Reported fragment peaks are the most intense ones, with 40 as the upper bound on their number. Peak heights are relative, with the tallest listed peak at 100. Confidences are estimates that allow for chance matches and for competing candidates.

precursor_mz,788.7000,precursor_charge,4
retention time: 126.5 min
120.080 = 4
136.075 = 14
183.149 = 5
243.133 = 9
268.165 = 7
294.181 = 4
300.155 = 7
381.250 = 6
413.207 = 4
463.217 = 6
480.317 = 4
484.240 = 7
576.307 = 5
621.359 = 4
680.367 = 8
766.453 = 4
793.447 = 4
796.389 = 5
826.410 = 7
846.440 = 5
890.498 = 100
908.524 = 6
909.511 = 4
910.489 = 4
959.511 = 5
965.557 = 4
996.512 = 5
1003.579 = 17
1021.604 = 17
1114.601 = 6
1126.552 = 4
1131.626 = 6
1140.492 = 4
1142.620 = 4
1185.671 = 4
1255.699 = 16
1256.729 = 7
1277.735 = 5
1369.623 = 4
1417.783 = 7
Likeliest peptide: INDQKPVLLYAPIGLVSAQQLPLSDALFK
Match probability: 90%
PTMs: none
Calculated mass: 3150.7693 Da
Cleavages seen: 10 of 28
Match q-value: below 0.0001
Residues the ladder does not order: I1-L8, Y10-A11, P12-V16, S17-Q19, S24-L27, F28-K29
Ions assigned: 890.498 -> y8, 1003.579 -> y9, 1021.604 -> b9, 1255.699 -> b11, 136.075 -> Y immonium, 680.367 -> y6, 484.240 -> internal PLSDA, 1417.783 -> y13, 268.165 -> internal PIG, 300.155 -> internal DAL, 908.524 -> b8, 1131.626 -> y10, 381.250 -> internal PIGL, 1114.601 -> y10-NH3, 576.307 -> y5-NH3, 793.447 -> y7, 621.359 -> y11-H2O^2, 480.317 -> internal PIGLV, 120.080 -> F immonium, 294.181 -> y2

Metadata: This one is from Staphylococcus aureus. Proteolysis was carried out with trypsin. MS instrument: Orbitrap Fusion Lumos.